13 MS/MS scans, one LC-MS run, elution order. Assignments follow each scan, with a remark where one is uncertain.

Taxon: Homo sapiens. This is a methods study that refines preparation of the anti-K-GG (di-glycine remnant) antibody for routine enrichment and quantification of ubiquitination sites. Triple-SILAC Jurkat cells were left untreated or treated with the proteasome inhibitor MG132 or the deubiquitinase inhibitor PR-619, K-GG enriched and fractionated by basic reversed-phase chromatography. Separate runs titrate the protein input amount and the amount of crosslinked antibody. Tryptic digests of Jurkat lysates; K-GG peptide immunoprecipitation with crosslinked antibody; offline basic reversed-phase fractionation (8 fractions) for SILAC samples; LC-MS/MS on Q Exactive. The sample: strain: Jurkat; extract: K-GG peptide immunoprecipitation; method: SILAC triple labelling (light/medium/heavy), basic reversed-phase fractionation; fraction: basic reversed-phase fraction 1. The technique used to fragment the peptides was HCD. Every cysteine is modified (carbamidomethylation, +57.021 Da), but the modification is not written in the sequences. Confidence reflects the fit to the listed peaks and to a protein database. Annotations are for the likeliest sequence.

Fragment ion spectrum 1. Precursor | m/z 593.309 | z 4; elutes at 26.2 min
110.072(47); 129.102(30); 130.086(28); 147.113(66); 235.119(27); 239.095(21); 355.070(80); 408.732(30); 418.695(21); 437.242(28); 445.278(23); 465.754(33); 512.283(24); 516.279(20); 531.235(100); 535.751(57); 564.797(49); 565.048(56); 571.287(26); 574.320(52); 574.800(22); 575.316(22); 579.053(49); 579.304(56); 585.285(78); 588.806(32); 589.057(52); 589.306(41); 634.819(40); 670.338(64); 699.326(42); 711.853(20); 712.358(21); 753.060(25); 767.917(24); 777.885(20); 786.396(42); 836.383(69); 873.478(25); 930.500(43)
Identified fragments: 531.235 [b4] | 699.326 [b6] | 836.383 [b7] | 418.695 [b7^2+] | 535.751 [b9^2+] | 585.285 [b10^2+] | 634.819 [b11^2+] | 670.338 [b12^2+] | 777.885 [b15^2+] | 711.853 [b13-18^2+] | 588.806 [precursor-18^4+] | 589.057 [precursor-17^4+] | 235.119 [int. HP] | 110.072 [imm. H] | 589.306 [precursor-17^4+ isotope] | 712.358 [b13-18^2+ isotope]
Best hit: MRQDPAHPHVVATGGKEN[Deamidated]ALKI 0.70; alternatively MRQDPAHPHVVATGGKENALKI isolated at M+1 0.20

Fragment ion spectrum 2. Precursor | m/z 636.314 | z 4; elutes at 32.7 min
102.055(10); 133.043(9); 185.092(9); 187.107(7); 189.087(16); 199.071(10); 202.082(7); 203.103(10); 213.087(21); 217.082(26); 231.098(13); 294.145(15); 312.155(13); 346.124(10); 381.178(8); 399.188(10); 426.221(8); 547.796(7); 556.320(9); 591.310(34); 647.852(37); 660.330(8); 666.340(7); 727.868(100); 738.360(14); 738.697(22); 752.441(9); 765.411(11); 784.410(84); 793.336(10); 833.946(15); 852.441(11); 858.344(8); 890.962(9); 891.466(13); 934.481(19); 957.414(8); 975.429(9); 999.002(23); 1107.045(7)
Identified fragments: 547.796 [y9^2+] | 591.310 [y10^2+] | 647.852 [y11^2+] | 727.868 [y12^2+] | 784.410 [y13^2+] | 833.946 [y14^2+] | 890.962 [y15^2+] | 934.481 [y16^2+] | 999.002 [y17^2+] | 666.340 [y17^3+] | 1107.045 [y19^2+] | 738.360 [y19^3+] | 231.098 [b2] | 975.429 [b9] | 213.087 [b2-18] | 312.155 [b3-18] | 399.188 [b4-18] | 858.344 [b8-18] | 957.414 [b9-18] | 102.055 [a1] | 203.103 [a2] | 738.697 [y19^3+ isotope] | 891.466 [y15^2+ isotope]
Best hit: ETVSEESNVLCLSKSPN[Deamidated]KHNRL 0.50; alternatively ETVSEESNVLCLSKSPNKHN[Deamidated]RL 0.40

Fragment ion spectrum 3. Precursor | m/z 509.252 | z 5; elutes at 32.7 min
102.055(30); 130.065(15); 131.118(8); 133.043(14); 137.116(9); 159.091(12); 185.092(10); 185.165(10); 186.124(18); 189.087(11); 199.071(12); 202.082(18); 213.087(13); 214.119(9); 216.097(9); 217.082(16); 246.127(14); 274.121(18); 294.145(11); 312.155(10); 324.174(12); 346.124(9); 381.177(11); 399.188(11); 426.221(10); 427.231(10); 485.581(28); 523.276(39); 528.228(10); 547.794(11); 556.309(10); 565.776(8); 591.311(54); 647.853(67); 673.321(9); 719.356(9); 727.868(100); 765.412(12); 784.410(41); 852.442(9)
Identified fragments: 547.794 [y9^2+] | 591.311 [y10^2+] | 647.853 [y11^2+] | 727.868 [y12^2+] | 485.581 [y12^3+] | 784.410 [y13^2+] | 523.276 [y13^3+] | 719.356 [y12-17^2+] | 102.055 [a1]
Best hit: ETVSEESNVLCLSKSPN[Deamidated]KHNRL 0.30; alternatively ETVSEESNVLCLSKSPNKHN[Deamidated]RL 0.25; alternatively none of these 0.45

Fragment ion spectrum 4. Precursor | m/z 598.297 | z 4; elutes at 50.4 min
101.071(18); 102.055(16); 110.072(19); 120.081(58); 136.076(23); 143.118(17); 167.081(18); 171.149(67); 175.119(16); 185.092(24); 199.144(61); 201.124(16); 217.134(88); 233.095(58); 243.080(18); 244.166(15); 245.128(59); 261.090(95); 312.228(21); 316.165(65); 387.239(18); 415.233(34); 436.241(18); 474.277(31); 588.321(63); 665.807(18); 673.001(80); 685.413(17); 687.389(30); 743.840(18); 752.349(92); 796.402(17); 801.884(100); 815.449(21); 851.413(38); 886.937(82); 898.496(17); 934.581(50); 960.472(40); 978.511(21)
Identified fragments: 978.511 [y8] | 752.349 [y13^2+] | 801.884 [y14^2+] | 851.413 [y15^2+] | 886.937 [y16^2+] | 960.472 [y17^2+] | 673.001 [y18^3+] | 261.090 [b2] | 743.840 [y13-17^2+] | 243.080 [b2-18] | 102.055 [a1] | 233.095 [a2] | 217.134 [int. MI-28] | 245.128 [int. MI] | 110.072 [imm. H] | 120.081 [imm. F] | 136.076 [imm. Y]
Best hit: EMIPFAVVGSDHEYQVN[Deamidated]GKRI 0.75; alternatively EMIPFAVVGSDHEYQ[Deamidated]VNGKRI 0.15

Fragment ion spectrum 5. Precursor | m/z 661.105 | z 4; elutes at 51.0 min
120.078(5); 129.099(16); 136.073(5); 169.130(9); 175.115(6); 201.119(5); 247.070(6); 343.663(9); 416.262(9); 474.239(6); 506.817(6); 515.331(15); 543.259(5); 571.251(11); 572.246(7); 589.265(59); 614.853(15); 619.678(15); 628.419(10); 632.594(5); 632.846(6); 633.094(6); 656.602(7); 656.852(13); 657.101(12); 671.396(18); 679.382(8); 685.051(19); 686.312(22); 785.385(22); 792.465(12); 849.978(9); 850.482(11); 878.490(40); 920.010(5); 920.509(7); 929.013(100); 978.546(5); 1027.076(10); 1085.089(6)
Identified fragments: 792.465 [y14^2+] | 849.978 [y15^2+] | 878.490 [y16^2+] | 929.013 [y17^2+] | 619.678 [y17^3+] | 978.546 [y18^2+] | 1027.076 [y19^2+] | 685.051 [y19^3+] | 474.239 [b4] | 589.265 [b5] | 686.312 [b6] | 343.663 [b6^2+] | 785.385 [b7] | 920.010 [y17-18^2+] | 571.251 [b5-18] | 656.602 [precursor-18^4+] | 656.852 [precursor-17^4+] | 657.101 [precursor-17^4+ isotope] | 850.482 [y15^2+ isotope] | 920.509 [y17-18^2+ isotope]
Best hit: KDMVDPVTGDKLTDRDIIVLQRGG 0.90
Formula: C112H193N33O38S
Backbone bonds with an ion: 7 of 23

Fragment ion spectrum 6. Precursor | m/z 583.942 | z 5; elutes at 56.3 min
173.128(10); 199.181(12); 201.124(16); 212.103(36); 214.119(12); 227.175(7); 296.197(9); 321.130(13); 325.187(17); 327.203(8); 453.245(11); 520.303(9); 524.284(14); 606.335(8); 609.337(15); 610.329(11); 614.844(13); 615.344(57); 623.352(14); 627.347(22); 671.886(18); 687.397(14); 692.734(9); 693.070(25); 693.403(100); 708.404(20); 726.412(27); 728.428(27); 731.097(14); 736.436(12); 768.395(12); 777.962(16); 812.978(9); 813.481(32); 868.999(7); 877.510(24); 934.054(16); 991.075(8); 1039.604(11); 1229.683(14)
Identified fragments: 812.978 [y14^2+] | 693.070 [y18^3+] | 201.124 [b2] | 627.347 [b7] | 726.412 [b8] | 296.197 [b3-18] | 609.337 [b7-18] | 610.329 [b7-17] | 708.404 [b8-18] | 173.128 [a2] | 214.119 [int. GGV] | 325.187 [int. LPN] | 327.203 [int. GGVL] | 453.245 [int. PNIQ] | 524.284 [int. PNIQA] | 623.352 [int. PNIQAV]
Best hit: VTIAQGGVLPNIQAVLLPKKTESHHHK 0.60; alternatively none of these 0.40

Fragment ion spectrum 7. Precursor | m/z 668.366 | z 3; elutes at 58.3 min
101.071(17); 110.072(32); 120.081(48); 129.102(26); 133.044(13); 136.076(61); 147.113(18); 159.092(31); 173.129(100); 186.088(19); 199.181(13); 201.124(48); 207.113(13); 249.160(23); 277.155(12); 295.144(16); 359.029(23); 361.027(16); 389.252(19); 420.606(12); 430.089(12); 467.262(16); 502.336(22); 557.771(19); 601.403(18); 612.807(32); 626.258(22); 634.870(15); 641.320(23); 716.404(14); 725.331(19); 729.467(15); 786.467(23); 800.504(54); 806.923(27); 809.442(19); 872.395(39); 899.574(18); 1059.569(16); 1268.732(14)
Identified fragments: 729.467 [y6] | 800.504 [y7] | 899.574 [y8] | 1268.732 [y12] | 634.870 [y12^2+] | 716.404 [y13^2+] | 809.442 [y14^2+] | 201.124 [b2] | 872.395 [b8-17] | 173.129 [a2] | 136.076 [imm. Y] | 159.092 [imm. W]
Best hit: SIGQWYGPNTVAQ[Deamidated]VLKKL 0.60; alternatively none of these 0.40

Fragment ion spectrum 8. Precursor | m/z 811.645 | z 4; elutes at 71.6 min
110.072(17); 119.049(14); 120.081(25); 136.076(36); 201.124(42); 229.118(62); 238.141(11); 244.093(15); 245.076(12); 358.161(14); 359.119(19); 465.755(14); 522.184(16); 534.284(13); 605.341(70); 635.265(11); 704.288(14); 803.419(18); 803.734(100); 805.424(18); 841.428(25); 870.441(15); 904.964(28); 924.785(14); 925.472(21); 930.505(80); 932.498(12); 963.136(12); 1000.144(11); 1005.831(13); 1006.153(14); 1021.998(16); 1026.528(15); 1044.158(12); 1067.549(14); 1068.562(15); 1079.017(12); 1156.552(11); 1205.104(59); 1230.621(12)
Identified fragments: 1205.104 [y20^2+] | 803.734 [y20^3+] | 841.428 [y21^3+] | 870.441 [y22^3+] | 924.785 [y23^3+] | 1005.831 [y25^3+] | 1044.158 [y26^3+] | 229.118 [b2] | 358.161 [b3] | 635.265 [b5] | 704.288 [b6-18] | 201.124 [a2] | 244.093 [int. EN] | 245.076 [int. DE] | 359.119 [int. DEN] | 522.184 [int. DENY] | 110.072 [imm. H] | 120.081 [imm. F] | 136.076 [imm. Y]
Best hit: IDENYSLPTCKGFFN[Deamidated]IYHPLDPVAYRL 0.70; alternatively IDENYSLPTCKGFFN[Deamidated]IYHLPDPVAYRL 0.15

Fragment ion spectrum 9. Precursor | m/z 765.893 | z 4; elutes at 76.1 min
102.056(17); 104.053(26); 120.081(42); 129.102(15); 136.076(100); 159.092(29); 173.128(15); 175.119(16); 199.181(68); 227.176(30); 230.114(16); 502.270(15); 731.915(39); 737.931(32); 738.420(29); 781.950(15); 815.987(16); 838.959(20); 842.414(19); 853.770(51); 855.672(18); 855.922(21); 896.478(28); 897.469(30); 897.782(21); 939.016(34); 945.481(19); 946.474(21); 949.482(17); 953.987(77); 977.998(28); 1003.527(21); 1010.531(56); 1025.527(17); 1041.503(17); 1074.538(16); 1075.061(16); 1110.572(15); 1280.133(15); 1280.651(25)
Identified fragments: 731.915 [y12^2+] | 838.959 [y14^2+] | 896.478 [y15^2+] | 953.987 [y16^2+] | 1010.531 [y17^2+] | 853.770 [y22^3+] | 897.469 [y23^3+] | 945.481 [y25^3+] | 227.176 [b2] | 502.270 [b5] | 842.414 [b8] | 1041.503 [b10] | 199.181 [a2] | 102.056 [imm. E] | 104.053 [imm. M] | 120.081 [imm. F]
Best hit: LLGSMPENAQIDDDVFDKIN[Deamidated]KAMLIRL 0.90
Formula: C134H222N34O43S2
Backbone bonds with an ion: 9 of 26

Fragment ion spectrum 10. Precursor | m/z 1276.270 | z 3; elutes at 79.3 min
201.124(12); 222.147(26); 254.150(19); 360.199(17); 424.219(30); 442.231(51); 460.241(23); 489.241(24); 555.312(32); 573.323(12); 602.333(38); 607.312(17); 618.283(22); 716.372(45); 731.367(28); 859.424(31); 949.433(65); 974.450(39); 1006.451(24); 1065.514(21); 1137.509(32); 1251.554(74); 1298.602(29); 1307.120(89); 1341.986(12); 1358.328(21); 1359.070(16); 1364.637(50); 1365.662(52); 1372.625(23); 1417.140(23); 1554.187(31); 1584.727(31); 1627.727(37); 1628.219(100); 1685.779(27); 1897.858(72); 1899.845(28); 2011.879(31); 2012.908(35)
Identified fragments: 602.333 [y5] | 731.367 [y6] | 1364.637 [y11] | 1307.120 [y22^2+] | 1372.625 [y23^2+] | 1627.727 [y27^2+] | 201.124 [b2] | 460.241 [b5] | 573.323 [b6] | 1065.514 [b19^2+] | 1298.602 [y22-17^2+] | 254.150 [b3-18] | 442.231 [b5-18] | 555.312 [b6-18] | 1628.219 [y27^2+ isotope]
Best hit: ISATSIFFESMPYKVN[Deamidated]PDTGYINYDQLEENARL 0.80; alternatively ISATSIFFESMPYKVNPDTGYIN[Deamidated]YDQLEENARL 0.05; alternatively none of these 0.15

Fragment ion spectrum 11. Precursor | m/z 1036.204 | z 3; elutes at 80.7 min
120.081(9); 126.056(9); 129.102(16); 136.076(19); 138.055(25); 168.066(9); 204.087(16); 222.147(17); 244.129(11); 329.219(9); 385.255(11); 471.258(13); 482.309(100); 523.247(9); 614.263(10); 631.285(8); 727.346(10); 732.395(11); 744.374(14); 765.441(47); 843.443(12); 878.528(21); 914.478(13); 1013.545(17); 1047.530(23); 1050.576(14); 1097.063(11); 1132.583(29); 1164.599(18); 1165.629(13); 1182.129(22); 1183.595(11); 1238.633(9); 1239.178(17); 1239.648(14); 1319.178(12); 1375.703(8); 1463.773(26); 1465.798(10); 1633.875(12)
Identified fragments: 1164.599 [y10] | 1463.773 [y13] | 732.395 [y13^2+] | 1633.875 [y15] | 1047.530 [y19^2+] | 1097.063 [y20^2+] | 1132.583 [y21^2+] | 1182.129 [y22^2+] | 1375.703 [y25^2+] | 244.129 [b3] | 471.258 [b5] | 631.285 [b6] | 744.374 [b7] | 843.443 [b8] | 914.478 [b9] | 1013.545 [b10] | 614.263 [b6-17] | 727.346 [b7-17] | 129.102 [a2]
Best hit: VGSLNCIVAVSQNMGIGKNGDLPWPPLRN 0.90
Formula: C135H220N40O40S2
Backbone bonds with an ion: 11 of 28

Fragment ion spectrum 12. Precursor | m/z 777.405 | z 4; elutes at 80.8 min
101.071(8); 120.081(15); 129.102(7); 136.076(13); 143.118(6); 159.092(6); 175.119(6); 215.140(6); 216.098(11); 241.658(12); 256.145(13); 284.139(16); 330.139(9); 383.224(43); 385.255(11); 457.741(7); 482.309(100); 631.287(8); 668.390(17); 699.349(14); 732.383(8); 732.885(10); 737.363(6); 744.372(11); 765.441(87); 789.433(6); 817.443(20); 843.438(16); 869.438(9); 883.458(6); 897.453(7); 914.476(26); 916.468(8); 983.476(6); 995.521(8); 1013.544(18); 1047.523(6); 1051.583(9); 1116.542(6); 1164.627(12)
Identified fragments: 817.443 [y15^2+] | 1047.523 [y19^2+] | 631.287 [b6] | 744.372 [b7] | 843.438 [b8] | 914.476 [b9] | 1013.544 [b10] | 897.453 [b9-17] | 129.102 [a2] | 330.139 [int. SQN] | 101.071 [imm. Q] | 159.092 [imm. W]
Best hit: VGSLNCIVAVSQNMGIGKNGDLPWPPLRN 0.90
Formula: C135H220N40O40S2
Backbone bonds with an ion: 6 of 28

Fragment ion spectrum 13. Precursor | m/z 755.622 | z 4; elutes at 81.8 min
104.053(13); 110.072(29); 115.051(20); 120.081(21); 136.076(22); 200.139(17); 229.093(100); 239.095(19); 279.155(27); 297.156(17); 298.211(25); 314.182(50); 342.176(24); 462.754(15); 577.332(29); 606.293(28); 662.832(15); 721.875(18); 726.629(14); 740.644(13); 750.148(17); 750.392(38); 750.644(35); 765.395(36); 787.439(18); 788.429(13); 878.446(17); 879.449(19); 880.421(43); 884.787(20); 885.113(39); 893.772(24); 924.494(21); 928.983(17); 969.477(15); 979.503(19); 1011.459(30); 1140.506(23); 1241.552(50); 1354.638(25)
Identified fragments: 577.332 [y5] | 765.395 [y7] | 880.421 [y8] | 1011.459 [y9] | 1140.506 [y10] | 1241.552 [y11] | 1354.638 [y12] | 115.051 [b2] | 229.093 [b3] | 342.176 [b4] | 314.182 [a4] | 104.053 [imm. M]
Best hit: GGNIGDGGGAADRVINQILTEMDGMSTKKN 0.90
Formula: C122H207N39O46S2
Backbone bonds with an ion: 10 of 29